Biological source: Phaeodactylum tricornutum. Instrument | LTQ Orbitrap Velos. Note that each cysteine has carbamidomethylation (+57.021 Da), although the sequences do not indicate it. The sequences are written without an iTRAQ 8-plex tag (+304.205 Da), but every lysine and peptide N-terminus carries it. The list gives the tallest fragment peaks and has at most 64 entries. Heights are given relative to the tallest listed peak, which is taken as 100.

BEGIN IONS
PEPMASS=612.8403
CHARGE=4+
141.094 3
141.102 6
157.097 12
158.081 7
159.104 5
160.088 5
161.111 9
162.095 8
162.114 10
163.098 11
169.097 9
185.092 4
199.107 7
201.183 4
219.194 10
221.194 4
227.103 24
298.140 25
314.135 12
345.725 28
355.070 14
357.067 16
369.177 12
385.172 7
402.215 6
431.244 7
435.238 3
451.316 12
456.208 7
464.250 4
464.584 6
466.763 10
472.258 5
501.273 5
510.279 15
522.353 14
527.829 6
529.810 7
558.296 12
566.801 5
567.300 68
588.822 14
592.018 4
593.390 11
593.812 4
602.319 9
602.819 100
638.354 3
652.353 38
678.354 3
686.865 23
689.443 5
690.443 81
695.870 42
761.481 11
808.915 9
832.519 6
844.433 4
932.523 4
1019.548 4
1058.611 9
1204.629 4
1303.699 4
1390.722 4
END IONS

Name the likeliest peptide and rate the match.
RGGSGAAASNAVSPEAAPAAK
Chance of being right: 99%

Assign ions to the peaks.
451.316 -> y1, 522.353 -> y2, 593.390 -> y3, 690.443 -> y4, 345.725 -> y4++, 761.481 -> y5, 832.519 -> y6, 1058.611 -> y8, 529.810 -> y8++, 431.244 -> b7++, 932.523 -> b8, 466.763 -> b8++, 1019.548 -> b9, 510.279 -> b9++, 567.300 -> b10++, 1204.629 -> b11, 602.819 -> b11++, 1303.699 -> b12, 652.353 -> b12++, 1390.722 -> b13, 695.870 -> b13++, 808.915 -> b15++, 844.433 -> b16++, 501.273 -> b9-H2O++, 558.296 -> b10-H2O++, 593.812 -> b11-H2O++, 686.865 -> b13-H2O++, 141.102 -> AP-CO internal, 157.097 -> SP-CO internal, 169.097 -> AP internal, 185.092 -> SP internal, 199.107 -> PE-CO internal, 227.103 -> PE internal, 298.140 -> PEA internal, 314.135 -> SPE internal, 369.177 -> PEAA internal, 385.172 -> SPEA internal

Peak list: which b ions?
b7, b8, b9, b10, b11, b12, b13, b15 and b16.

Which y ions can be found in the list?
y1, y2, y3, y4, y5, y6 and y8.